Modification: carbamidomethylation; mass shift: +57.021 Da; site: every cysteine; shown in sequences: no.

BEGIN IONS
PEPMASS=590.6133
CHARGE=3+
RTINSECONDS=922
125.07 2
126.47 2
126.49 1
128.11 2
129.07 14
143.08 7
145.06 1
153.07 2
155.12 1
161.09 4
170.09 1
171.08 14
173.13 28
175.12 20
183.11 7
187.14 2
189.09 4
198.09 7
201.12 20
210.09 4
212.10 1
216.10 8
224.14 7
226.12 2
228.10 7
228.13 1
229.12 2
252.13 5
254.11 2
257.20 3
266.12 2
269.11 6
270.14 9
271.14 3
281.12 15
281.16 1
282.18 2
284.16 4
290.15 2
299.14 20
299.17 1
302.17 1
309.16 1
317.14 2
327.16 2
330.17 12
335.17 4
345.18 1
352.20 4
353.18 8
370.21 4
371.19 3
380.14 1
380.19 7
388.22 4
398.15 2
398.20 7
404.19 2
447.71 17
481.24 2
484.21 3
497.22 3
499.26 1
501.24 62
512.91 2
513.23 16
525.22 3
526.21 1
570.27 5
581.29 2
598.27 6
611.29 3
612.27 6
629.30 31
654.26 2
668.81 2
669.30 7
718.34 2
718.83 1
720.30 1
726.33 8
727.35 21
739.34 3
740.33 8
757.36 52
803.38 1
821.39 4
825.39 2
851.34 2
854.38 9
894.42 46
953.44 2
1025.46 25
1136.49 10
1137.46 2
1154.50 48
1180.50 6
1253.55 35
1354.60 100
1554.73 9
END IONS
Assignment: AGSTVTVEMHQQPNDR
Estimated probability: 99%
Modifications: none | Chemical formula: C71H116N24O27S | Precursor mass error: +1.0 ppm | Intensity explained: 65% | Species: Sordaria macrospora | Observed mass: 1768.818 Da
Identified fragments: 175.12 y1 | 290.15 y2 | 404.19 y3 | 501.24 y4 | 629.30 y5 | 757.36 y6 | 894.42 y7 | 447.71 y7^2 | 1025.46 y8 | 513.23 y8^2 | 1154.50 y9 | 727.35 y12^2 | 1554.73 y13 | 821.39 y14^2 | 129.07 b2 | 216.10 b3 | 317.14 b4 | 484.21 y4-NH3 | 611.29 y5-H2O | 612.27 y5-NH3 | 739.34 y6-H2O | 740.33 y6-NH3 | 1136.49 y9-H2O | 668.81 y11-H2O^2 | 669.30 y11-NH3^2 | 718.34 y12-H2O^2 | 718.83 y12-NH3^2 | 198.09 b3-H2O | 299.14 b4-H2O | 398.20 b5-H2O | 145.06 int GS | 161.09 int ST-CO | 171.08 int ST-H2O | 173.13 int TV-CO | 183.11 int TV-H2O | 189.09 int ST | 201.12 int TV | 212.10 int PN | 226.12 int QP | 229.12 int VE | 266.12 int HQ | 269.11 int MH | 284.16 int TVT-H2O | 302.17 int TVT | 330.17 int TVE | 345.18 int GSTV | 380.14 int EMH-H2O | 398.15 int EMH | 497.22 int VEMH | 525.22 int MHQQ | 526.21 int EMHQ

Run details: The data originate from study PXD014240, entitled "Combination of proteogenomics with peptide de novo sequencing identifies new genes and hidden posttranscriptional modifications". Sample source (organism): Sordaria macrospora. Sample conditions: strain: R19027 (wild type); genotype: wild type; genome: PRJNA391581; material: mycelium; time: 7 days; medium: BMM liquid medium; method: trypsin digestion, pH 8. Protease: trypsin.